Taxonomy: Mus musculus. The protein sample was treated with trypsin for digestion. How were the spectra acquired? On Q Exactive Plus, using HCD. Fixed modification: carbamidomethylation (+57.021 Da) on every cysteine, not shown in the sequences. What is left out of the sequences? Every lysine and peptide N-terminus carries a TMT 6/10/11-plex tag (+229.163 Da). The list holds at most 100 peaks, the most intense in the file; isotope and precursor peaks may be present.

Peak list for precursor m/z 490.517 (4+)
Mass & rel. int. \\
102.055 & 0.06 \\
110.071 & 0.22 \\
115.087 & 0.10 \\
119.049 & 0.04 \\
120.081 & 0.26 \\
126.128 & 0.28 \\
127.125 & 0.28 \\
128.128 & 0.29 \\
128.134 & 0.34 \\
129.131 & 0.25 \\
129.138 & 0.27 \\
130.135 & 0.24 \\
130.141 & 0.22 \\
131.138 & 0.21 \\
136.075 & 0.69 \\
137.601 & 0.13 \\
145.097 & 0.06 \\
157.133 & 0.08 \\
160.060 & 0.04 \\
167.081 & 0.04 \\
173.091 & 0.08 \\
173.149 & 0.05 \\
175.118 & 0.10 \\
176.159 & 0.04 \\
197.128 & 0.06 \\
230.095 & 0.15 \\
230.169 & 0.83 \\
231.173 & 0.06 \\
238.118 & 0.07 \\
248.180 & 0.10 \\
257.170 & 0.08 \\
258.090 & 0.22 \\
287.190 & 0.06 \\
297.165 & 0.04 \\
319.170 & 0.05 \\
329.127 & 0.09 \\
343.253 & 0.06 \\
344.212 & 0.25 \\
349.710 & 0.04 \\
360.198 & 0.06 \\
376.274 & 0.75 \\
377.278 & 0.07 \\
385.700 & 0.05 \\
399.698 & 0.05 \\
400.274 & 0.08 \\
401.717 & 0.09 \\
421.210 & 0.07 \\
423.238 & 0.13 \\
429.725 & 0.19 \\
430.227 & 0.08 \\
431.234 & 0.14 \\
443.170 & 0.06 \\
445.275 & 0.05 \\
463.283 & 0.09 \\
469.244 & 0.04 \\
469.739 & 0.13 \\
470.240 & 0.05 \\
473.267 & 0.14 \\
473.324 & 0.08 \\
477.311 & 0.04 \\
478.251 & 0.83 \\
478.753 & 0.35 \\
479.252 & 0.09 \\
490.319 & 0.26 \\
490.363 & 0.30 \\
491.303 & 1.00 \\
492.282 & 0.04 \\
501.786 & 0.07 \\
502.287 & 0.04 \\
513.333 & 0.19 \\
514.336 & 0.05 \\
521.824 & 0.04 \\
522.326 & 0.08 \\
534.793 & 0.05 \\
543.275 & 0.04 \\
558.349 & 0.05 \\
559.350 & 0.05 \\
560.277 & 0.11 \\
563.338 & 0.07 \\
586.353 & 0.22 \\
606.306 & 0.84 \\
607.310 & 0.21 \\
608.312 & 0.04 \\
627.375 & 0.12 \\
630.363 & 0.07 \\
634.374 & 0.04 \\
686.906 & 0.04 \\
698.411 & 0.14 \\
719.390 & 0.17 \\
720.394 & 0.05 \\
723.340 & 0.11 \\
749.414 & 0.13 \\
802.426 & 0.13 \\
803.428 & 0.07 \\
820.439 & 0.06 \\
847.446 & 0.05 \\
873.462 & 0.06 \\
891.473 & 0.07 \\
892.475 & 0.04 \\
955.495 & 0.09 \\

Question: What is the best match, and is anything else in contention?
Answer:
1. NFDLTAIPCANHK: very high

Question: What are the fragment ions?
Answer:
376.274 y(1)
513.333 y(2)
257.170 y(2)²⁺
627.375 y(3)
698.411 y(4)
349.710 y(4)²⁺
429.725 y(5)²⁺
955.495 y(6)
478.251 y(6)²⁺
319.170 y(6)³⁺
534.793 y(7)²⁺
344.212 b(1)
606.306 b(3)
719.390 b(4)
820.439 b(5)
891.473 b(6)
421.210 y(5)-NH3²⁺
469.739 y(6)-NH3²⁺
473.267 b(2)-H2O
802.426 b(5)-H2O
873.462 b(6)-H2O
463.283 a(2)
145.097 int. TA-CO
173.091 int. TA
230.095 int. PC-CO
258.090 int. PC
329.127 int. PCA
443.170 int. PCAN
110.071 immonium H
120.081 immonium F
230.169 intact tag
126.128 reporter ion
127.125 reporter ion
128.128 reporter ion
128.134 reporter ion
129.131 reporter ion
129.138 reporter ion
130.135 reporter ion
130.141 reporter ion
131.138 reporter ion
231.173 intact tag isotope
377.278 y(1) isotope
430.227 y(5)²⁺ isotope
470.240 y(6)-NH3²⁺ isotope
478.753 y(6)²⁺ isotope
479.252 y(6)²⁺ 2nd isotope
514.336 y(2) isotope
607.310 b(3) isotope
608.312 b(3) 2nd isotope
720.394 b(4) isotope
803.428 b(5)-H2O isotope
892.475 b(6) isotope

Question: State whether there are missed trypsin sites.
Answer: Missed cleavages: none.

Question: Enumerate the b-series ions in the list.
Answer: b1, b3, b4, b5 and b6.

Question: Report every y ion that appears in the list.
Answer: y1, y2, y3, y4, y5, y6 and y7.

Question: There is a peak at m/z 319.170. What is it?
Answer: You are looking at y(6)³⁺ at m/z 319.170, which corresponds to the last 6 residues (PCANHK), charge 3+.